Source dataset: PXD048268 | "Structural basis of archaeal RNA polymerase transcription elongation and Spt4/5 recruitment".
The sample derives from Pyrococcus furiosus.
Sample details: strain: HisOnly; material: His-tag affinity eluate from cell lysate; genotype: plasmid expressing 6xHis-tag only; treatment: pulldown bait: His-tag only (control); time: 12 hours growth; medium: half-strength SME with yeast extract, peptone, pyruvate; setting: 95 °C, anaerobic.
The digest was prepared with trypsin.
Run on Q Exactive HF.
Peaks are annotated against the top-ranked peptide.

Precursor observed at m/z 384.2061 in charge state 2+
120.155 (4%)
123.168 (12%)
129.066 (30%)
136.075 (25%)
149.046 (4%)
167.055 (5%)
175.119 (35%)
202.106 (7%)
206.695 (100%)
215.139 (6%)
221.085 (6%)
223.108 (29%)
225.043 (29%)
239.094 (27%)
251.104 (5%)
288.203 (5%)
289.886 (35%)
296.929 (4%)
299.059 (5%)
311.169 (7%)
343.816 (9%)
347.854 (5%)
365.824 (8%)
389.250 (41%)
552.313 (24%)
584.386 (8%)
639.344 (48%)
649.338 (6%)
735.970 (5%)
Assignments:
| m/z | ion |
|---|---|
| 175.119 | y1 +R |
| 288.203 | y2 +I |
| 389.250 | y3 +T |
| 552.313 | y4 +Y |
| 639.344 | y5 +S |
| 129.066 | b2 +GA |
| 311.169 | y5-H2O(2+) |
| 215.139 | TI internal |
| 223.108 | SY-CO internal |
| 251.104 | SY internal |
| 136.075 | imm Y |
Top candidate: GASYTIR
Assignment confidence: confident, 99%
Chemical formula: C33H54N10O11
Calculated monoisotopic mass: 766.3974 Da
Precursor mass error: +0.4 ppm
Matched intensity: 48%
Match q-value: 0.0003
From protein: Glutamate dehydrogenase (gdhA, P80319)
Position in protein: 194-200
Species: Pyrococcus furiosus
Order not shown by the fragments: G1-A2